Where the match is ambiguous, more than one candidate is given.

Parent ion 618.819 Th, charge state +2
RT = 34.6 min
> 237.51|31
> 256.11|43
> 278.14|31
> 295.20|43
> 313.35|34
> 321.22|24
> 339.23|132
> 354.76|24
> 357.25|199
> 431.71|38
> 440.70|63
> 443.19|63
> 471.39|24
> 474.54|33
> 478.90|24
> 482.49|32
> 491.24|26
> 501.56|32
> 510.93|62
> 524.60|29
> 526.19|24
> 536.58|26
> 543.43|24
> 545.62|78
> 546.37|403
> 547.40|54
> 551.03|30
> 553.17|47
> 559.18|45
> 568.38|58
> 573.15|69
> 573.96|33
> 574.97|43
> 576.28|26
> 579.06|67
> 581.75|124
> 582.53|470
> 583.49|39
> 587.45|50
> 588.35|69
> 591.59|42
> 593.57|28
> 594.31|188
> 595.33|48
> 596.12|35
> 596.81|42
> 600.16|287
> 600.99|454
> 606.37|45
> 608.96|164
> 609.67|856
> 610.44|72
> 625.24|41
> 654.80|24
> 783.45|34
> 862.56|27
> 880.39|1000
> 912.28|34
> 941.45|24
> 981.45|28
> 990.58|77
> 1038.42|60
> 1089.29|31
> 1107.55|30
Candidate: TPGTPGTPSYPR[Label:13C(6)] - very strong
Backbone bonds with an ion: 5 of 11
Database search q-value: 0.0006
Measured neutral mass: 1235.623 Da
Explained peaks:
256.11  b3
278.14  y2
339.23  b4-H2O
357.25  b4
594.31  b7-H2O
595.33  b7-H2O isotope
609.67  precursor-H2O²⁺
625.24  y5
783.45  y7
880.39  y8
941.45  b10-H2O
981.45  y9

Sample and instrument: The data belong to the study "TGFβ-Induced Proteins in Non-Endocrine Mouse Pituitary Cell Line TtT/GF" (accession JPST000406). Biological source: Mus musculus. Sample details: strain: TtT/GF; material: cultured cells; silac mix: vehicle (light) and SB431542 TGFβ receptor I inhibitor (heavy); fraction: fraction 20. The digestion used trypsin. The instrument used was LTQ Orbitrap. MS2 resolution: low (0.5 m/z tolerance).